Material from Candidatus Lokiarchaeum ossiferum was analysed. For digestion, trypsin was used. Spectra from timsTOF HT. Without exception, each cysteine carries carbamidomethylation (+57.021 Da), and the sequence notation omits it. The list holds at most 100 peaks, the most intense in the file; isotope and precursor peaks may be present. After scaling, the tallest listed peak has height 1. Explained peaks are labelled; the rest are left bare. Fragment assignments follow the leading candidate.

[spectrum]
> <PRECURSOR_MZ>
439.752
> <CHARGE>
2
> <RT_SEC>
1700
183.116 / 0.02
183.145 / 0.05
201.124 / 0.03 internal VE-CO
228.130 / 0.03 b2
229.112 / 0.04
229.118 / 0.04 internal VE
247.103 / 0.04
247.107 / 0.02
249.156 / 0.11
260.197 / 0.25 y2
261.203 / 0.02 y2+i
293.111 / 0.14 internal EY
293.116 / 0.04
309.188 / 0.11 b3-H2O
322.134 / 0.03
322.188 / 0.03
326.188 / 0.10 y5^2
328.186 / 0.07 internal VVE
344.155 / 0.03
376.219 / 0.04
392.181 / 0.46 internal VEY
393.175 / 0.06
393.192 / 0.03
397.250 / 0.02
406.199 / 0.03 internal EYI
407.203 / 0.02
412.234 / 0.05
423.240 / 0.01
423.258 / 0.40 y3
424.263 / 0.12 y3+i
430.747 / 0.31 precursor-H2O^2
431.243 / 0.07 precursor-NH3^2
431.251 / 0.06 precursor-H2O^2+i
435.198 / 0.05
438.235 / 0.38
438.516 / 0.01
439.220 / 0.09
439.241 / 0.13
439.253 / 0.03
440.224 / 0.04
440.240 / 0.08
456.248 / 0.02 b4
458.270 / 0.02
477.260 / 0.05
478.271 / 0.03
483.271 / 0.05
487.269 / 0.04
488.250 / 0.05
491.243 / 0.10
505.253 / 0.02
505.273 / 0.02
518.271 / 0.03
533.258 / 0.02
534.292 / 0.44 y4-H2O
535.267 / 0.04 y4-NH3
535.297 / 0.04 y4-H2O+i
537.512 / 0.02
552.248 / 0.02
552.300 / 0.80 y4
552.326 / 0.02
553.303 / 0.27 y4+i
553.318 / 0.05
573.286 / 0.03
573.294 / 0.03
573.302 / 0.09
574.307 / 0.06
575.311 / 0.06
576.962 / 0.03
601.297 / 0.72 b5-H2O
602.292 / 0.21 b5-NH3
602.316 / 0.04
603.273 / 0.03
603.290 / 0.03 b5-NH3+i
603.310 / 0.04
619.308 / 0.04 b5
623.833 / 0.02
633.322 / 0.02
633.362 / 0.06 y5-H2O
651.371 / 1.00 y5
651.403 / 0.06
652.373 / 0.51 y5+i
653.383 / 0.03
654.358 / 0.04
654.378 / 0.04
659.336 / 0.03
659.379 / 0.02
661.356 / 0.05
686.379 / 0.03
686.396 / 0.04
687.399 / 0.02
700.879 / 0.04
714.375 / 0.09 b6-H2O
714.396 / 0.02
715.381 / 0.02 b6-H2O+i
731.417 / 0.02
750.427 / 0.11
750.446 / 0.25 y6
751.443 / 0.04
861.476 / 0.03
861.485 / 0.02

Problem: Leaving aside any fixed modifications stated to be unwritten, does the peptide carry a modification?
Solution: No, there is none to report.

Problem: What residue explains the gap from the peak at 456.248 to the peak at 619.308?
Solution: That is a gap of 163.060, so it matches tyrosine (Y) (residue mass 163.063).

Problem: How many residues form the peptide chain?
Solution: Residues: 7.

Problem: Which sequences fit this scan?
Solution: QVVEYIK, probability 95%

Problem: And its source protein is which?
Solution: Methionine aminopeptidase (NEF87_004454, A0ABY6I018), residues 56 to 62.

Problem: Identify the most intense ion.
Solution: That peak, m/z 651.371, is y5: the last 5 residues (VEYIK), charge 1+.

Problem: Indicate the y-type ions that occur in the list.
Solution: y2, y3, y4, y5 and y6.

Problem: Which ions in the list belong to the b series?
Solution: b2, b4 and b5.